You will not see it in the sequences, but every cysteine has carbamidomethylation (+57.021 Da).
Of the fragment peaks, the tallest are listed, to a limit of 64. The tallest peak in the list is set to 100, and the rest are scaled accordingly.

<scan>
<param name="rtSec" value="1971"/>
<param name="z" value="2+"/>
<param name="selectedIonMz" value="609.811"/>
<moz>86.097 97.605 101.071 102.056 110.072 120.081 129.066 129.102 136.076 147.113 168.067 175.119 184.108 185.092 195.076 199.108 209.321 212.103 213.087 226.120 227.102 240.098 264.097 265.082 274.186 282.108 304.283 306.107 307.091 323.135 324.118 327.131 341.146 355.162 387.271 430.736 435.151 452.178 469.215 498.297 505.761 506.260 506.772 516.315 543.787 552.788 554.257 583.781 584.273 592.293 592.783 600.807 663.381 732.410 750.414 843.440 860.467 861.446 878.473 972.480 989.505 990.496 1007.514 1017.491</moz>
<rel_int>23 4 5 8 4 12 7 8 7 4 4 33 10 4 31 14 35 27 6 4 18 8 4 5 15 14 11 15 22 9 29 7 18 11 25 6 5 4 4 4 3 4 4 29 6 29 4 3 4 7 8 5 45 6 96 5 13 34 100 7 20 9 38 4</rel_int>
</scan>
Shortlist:
1) NPEQSFELVR	0.99
Elemental formula: C53H83N15O18 | Explained intensity: 75% | Bond coverage: 9 of 9 | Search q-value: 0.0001 | Taxon: Toxoplasma gondii | Observed mass: 1217.607 Da
Assignments: 86.097 [imm(L/I)] | 101.071 [imm(Q)] | 102.056 [imm(E)] | 120.081 [imm(F)] | 175.119 [y1] | 184.108 [a2] | 195.076 [b2-NH3] | 199.108 [int. PE-CO] | 212.103 [b2] | 227.102 [int. PE] | 274.186 [y2] | 323.135 [b3-H2O] | 324.118 [b3-NH3] | 341.146 [b3] | 355.162 [int. PEQ] | 387.271 [y3] | 430.736 [y7-H2O++] | 452.178 [b4-NH3] | 516.315 [y4] | 543.787 [y9-H2O++] | 552.788 [y9++] | 600.807 [p-H2O++] | 663.381 [y5] | 732.410 [y6-H2O] | 750.414 [y6] | 860.467 [y7-H2O] | 861.446 [y7-NH3] | 878.473 [y7] | 989.505 [y8-H2O] | 990.496 [y8-NH3] | 1007.514 [y8]

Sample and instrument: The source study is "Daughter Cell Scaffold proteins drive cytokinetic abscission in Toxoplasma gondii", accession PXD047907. Taxonomy: Toxoplasma gondii GT1. Experimental condition: material: tachyzoites. The peptides result from digestion with trypsin. Instrument = Q Exactive.